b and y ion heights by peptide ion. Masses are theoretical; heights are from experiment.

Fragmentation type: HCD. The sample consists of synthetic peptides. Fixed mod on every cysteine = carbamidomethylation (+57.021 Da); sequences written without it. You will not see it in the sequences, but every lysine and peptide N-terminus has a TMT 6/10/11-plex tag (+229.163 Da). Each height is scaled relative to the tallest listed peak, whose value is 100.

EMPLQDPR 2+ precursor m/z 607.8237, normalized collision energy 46
175.12 Th / 61 "y1"
272.17 Th / 100 "y2"
359.21 Th / 43 "b1"
490.25 Th / 16 "b2"
587.31 Th / 4 "b3"
700.39 Th / 2 "b4"
943.48 Th / 1 "b6"

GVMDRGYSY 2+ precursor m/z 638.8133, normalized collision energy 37
182.08 Th / 42 "y1"
269.11 Th / 45 "y2"
287.19 Th / 20 "b1"
386.26 Th / 38 "b2"
394.72 Th / 42 "b5++"
423.23 Th / 11 "b6++"
504.76 Th / 13 "b7++"
517.30 Th / 38 "b3"
548.28 Th / 28 "b8++"
632.33 Th / 100 "b4"
645.30 Th / 74 "y5"
760.33 Th / 9 "y6"
891.37 Th / 17 "y7"
990.43 Th / 10 "y8"

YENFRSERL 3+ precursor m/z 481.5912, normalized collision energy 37
132.10 Th / 11 "y1"
288.20 Th / 26 "y2"
393.23 Th / 74 "b1"
404.23 Th / 5 "y6++"
417.25 Th / 11 "y3"
461.25 Th / 32 "y7++"
470.25 Th / 26 "b5++"
504.28 Th / 89 "y4"
513.76 Th / 11 "b6++"
522.28 Th / 100 "b2"
525.77 Th / 11 "y8++"
578.29 Th / 53 "b7++"
636.32 Th / 95 "b3"
783.39 Th / 21 "b4"

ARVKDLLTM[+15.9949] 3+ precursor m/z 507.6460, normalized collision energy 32
166.05 Th / 43 "y1"
229.16 Th / 5 "b2++"
267.10 Th / 32 "y2"
493.27 Th / 27 "y4"
514.83 Th / 100 "b5++"
571.38 Th / 27 "b6++"
610.87 Th / 7 "y8++"
627.92 Th / 57 "b7++"
678.44 Th / 30 "b8++"

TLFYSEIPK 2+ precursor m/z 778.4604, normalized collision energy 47
331.22 Th / 100 "b1"
376.28 Th / 28 "y1"
444.30 Th / 55 "b2"
473.33 Th / 73 "y2"
586.41 Th / 3 "y3"
591.37 Th / 32 "b3"
754.43 Th / 13 "b4"
802.49 Th / 1 "y5"
841.47 Th / 10 "b5"
970.51 Th / 5 "b6"

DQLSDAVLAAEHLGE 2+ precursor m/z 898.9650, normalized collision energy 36
148.06 Th / 3 "y1"
205.08 Th / 5 "y2"
318.17 Th / 5 "y3"
345.20 Th / 32 "b1"
455.22 Th / 53 "y4"
473.26 Th / 27 "b2"
584.27 Th / 7 "y5"
586.34 Th / 24 "b3"
655.30 Th / 7 "y6"
673.37 Th / 12 "b4"
740.39 Th / 29 "b12++"
788.40 Th / 73 "b5"
796.93 Th / 6 "b13++"
825.44 Th / 5 "b14++"
839.43 Th / 4 "y8"
859.44 Th / 79 "b6"
958.50 Th / 100 "b7"
1009.53 Th / 2 "y10"
1071.59 Th / 39 "b8"
1142.63 Th / 31 "b9"
1213.66 Th / 21 "b10"
1324.67 Th / 2 "y13"
1342.71 Th / 36 "b11"

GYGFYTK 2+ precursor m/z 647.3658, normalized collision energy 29
287.19 Th / 42 "b1"
376.28 Th / 74 "y1"
450.26 Th / 79 "b2"
477.32 Th / 65 "y2"
507.28 Th / 17 "b3"
640.39 Th / 63 "y3"
654.34 Th / 62 "b4"
787.46 Th / 22 "y4"
817.41 Th / 51 "b5"
844.48 Th / 100 "y5"
918.46 Th / 48 "b6"
1007.54 Th / 42 "y6"

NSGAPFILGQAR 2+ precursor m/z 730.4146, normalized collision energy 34
175.12 Th / 57 "y1"
246.16 Th / 10 "y2"
344.21 Th / 52 "b1"
374.21 Th / 4 "y3"
431.24 Th / 44 "y4"
488.27 Th / 30 "b3"
544.32 Th / 15 "y5"
559.30 Th / 100 "b4"
656.36 Th / 5 "b5"
657.40 Th / 8 "y6"
803.42 Th / 55 "b6"
901.53 Th / 76 "y8"
916.51 Th / 56 "b7"
972.56 Th / 13 "y9"
1029.58 Th / 63 "y10"
1086.61 Th / 12 "b9"
1116.62 Th / 41 "y11"
1214.67 Th / 15 "b10"
1285.71 Th / 16 "b11"

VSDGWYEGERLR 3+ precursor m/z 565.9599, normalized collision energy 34
175.12 Th / 24 "y1"
222.66 Th / 18 "y3++"
288.20 Th / 5 "y2"
315.69 Th / 43 "y5++"
329.24 Th / 7 "b1"
380.21 Th / 4 "y6++"
416.27 Th / 3 "b2"
444.30 Th / 3 "y3"
461.74 Th / 8 "y7++"
531.30 Th / 43 "b3"
554.78 Th / 3 "y8++"
573.35 Th / 1 "y4"
583.29 Th / 100 "y9++"
588.32 Th / 38 "b4"
630.37 Th / 7 "y5"
640.80 Th / 2 "y10++"
684.32 Th / 13 "y11++"
704.84 Th / 15 "b10++"
759.41 Th / 5 "y6"
761.38 Th / 10 "b11++"
774.40 Th / 32 "b5"
922.47 Th / 2 "y7"
937.46 Th / 5 "b6"
1066.50 Th / 5 "b7"
1252.57 Th / 2 "b9"

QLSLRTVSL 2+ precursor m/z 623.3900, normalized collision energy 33
132.10 Th / 8 "y1"
219.13 Th / 44 "y2"
318.20 Th / 3 "y3"
358.23 Th / 65 "b1"
414.27 Th / 54 "b5++"
464.79 Th / 26 "b6++"
471.31 Th / 26 "b2"
514.33 Th / 44 "b7++"
557.84 Th / 100 "b8++"
558.34 Th / 72 "b3"
575.35 Th / 8 "y5"
671.43 Th / 19 "b4"
688.44 Th / 9 "y6"
775.47 Th / 27 "y7"
888.55 Th / 40 "y8"

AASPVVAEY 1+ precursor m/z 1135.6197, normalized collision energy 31
301.21 Th / 26 "b1"
311.12 Th / 2 "y2"
372.24 Th / 41 "b2"
459.28 Th / 94 "b3"
481.23 Th / 2 "y4"
556.33 Th / 6 "b4"
655.40 Th / 100 "b5"
677.35 Th / 10 "y6"
754.47 Th / 84 "b6"
764.38 Th / 1 "y7"
825.50 Th / 52 "b7"
954.55 Th / 44 "b8"

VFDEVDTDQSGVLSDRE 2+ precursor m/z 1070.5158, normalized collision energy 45
148.06 Th / 3 "y1"
304.16 Th / 100 "y2"
329.24 Th / 85 "b1"
419.19 Th / 10 "y3"
476.31 Th / 19 "b2"
506.22 Th / 10 "y4"
591.33 Th / 100 "b3"
619.30 Th / 6 "y5"
718.37 Th / 3 "y6"
720.38 Th / 49 "b4"
775.39 Th / 6 "y7"
819.45 Th / 15 "b5"
862.43 Th / 13 "y8"
934.47 Th / 21 "b6"
990.49 Th / 18 "y9"
1035.52 Th / 3 "b7"
1150.55 Th / 6 "b8"
1206.56 Th / 4 "y11"

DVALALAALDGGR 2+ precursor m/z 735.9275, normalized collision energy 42
175.12 Th / 20 "y1"
232.14 Th / 3 "y2"
289.16 Th / 100 "y3"
345.20 Th / 52 "b1"
404.19 Th / 5 "y4"
444.27 Th / 25 "b2"
514.30 Th / 3 "y11++"
515.30 Th / 41 "b3"
517.27 Th / 3 "y5"
588.31 Th / 5 "y6"
628.39 Th / 33 "b4"
659.35 Th / 7 "y7"
699.42 Th / 51 "b5"
772.43 Th / 7 "y8"
812.51 Th / 18 "b6"
843.47 Th / 11 "y9"
883.55 Th / 13 "b7"
954.58 Th / 6 "b8"
956.55 Th / 7 "y10"
1027.59 Th / 11 "y11"
1126.66 Th / 16 "y12"
1182.69 Th / 2 "b10"

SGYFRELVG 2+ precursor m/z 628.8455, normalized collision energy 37
175.11 Th / 18 "y2"
317.20 Th / 24 "b1"
374.22 Th / 12 "b2"
420.73 Th / 51 "b5++"
485.25 Th / 59 "b6++"
537.29 Th / 100 "b3"
541.80 Th / 53 "b7++"
573.34 Th / 12 "y5"
591.33 Th / 41 "b8++"
684.36 Th / 53 "b4"
720.40 Th / 12 "y6"
840.46 Th / 4 "b5"
883.47 Th / 18 "y7"
940.49 Th / 45 "y8"